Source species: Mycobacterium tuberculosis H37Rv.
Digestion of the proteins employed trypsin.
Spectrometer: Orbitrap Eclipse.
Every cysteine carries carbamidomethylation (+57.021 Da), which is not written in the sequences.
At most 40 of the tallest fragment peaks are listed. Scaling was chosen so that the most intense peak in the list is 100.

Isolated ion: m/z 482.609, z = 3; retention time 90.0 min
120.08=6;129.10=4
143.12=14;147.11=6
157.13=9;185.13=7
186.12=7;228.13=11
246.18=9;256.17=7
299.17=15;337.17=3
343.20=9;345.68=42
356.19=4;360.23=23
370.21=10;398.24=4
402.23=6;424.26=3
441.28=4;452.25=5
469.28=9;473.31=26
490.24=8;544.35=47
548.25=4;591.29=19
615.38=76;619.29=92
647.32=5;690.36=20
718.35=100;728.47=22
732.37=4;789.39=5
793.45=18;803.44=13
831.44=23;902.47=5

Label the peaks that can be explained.
y1 (147.11); y2 (246.18); y3 (360.23); y4 (473.31); y5 (544.35); y6 (615.38); y7 (728.47); b4 (490.24); b5 (619.29); b6 (718.35); b7 (831.44); b8 (902.47); y1-H2O (129.10); y3-NH3 (343.20); a5 (591.29); a6 (690.36); internal LA-CO (157.13); internal LA (185.13); internal IN (228.13); internal LAA (256.17); internal AIN (299.17); internal AAIN (370.21); internal AINV (398.24); internal FRDE (548.25); F immonium (120.08)

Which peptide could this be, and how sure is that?
#1 AFRDEVLAAINVK [99%]